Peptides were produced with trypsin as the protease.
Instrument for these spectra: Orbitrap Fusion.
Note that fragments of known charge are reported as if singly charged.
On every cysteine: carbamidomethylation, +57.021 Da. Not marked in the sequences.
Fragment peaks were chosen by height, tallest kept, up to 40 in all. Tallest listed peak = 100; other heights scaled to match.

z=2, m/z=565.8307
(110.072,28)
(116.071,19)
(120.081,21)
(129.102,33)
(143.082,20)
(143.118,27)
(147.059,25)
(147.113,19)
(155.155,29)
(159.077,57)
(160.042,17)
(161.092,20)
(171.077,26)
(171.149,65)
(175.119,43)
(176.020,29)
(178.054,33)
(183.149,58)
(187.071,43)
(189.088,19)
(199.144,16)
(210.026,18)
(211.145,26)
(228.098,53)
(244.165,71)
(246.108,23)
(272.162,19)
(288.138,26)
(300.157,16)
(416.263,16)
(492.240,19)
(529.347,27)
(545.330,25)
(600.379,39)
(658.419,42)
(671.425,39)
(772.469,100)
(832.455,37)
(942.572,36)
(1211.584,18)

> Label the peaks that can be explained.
{"y1 +R": 175.119, "y4 +GIA": 416.263, "y5 +L": 529.347, "y6 +A": 600.379, "y7 +A": 671.425, "y8 +T": 772.469, "y10 +GL": 942.572, "b2 +ST": 189.088, "b3 +G": 246.108, "b2-H2O": 171.077, "b3-H2O": 228.098, "a2": 161.092, "TGL internal": 272.162}

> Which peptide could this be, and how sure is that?
STGLTAALGIAR, confident

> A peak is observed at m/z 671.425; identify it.
The identity of the m/z 671.425 peak is y7: the last 7 residues (AALGIAR), charge 1+.

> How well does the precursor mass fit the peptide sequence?
The mass error is +1.2 ppm, as the calculated m/z is 565.8300.